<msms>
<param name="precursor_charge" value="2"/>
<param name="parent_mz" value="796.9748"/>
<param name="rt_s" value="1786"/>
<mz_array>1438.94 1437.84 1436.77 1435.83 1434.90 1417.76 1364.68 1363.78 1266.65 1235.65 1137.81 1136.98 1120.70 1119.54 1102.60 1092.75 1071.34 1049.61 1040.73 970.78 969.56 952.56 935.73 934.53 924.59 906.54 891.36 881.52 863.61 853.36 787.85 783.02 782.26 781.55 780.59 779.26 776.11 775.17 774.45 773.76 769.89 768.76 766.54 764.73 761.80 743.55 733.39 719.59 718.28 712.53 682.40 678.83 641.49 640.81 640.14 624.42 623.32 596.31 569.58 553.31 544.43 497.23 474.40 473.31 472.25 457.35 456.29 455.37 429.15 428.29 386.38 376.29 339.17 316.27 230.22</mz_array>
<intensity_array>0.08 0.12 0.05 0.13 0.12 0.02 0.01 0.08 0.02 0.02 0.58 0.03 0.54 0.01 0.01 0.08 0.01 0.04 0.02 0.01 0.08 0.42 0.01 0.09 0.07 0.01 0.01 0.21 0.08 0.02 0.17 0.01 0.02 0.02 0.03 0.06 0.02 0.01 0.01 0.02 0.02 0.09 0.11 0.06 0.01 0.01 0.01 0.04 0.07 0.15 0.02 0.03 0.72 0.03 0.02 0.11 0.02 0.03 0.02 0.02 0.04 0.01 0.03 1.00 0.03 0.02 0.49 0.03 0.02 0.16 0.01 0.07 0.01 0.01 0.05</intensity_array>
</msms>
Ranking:
- [TMT6plex]-PEPAK[Acetyl]SAPAPK[TMT6plex] - 99%
Calculated monoisotopic mass: 1591.9339 Da; Explained intensity: 77%; Backbone bonds with an ion: 8 of 10; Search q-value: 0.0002; Precursor neutral mass: 1591.935 Da; Order not shown by the fragments: P1-E2, K5-S6
Peak identities: y1 376.29, a2 428.29, y2-H2O 455.37, b2 456.29, b2 iso1 457.35, y2 473.31, y2 iso1 474.40, y3 544.43, b3 553.31, a4 596.31, b4 624.42, y4 641.49, y5 712.53, a5 766.54, p-H2O++ 787.85, b6-H2O 863.61, b6 881.52, a7 924.59, b7-H2O 934.53, b7 952.56, y7 969.56, y8 1040.73, b8 1049.61, a9 1092.75, b9 1120.70, y9 1137.81

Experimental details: Sampled organism(s): Homo sapiens. Sample conditions: material: cells; health: high grade serous ovarian cancer; extract: acetyl-lysine peptide enrichment (acetylome); multiplexed conditions: cell line pairs (platinum-sensitive and resistant), carboplatin 8 h, 24 h or vehicle, plus bridge channel. Proteins were digested with trypsin. Instrument: Orbitrap Fusion; fragmentation: CID. The fragment scans are low resolution (about ±0.5 m/z).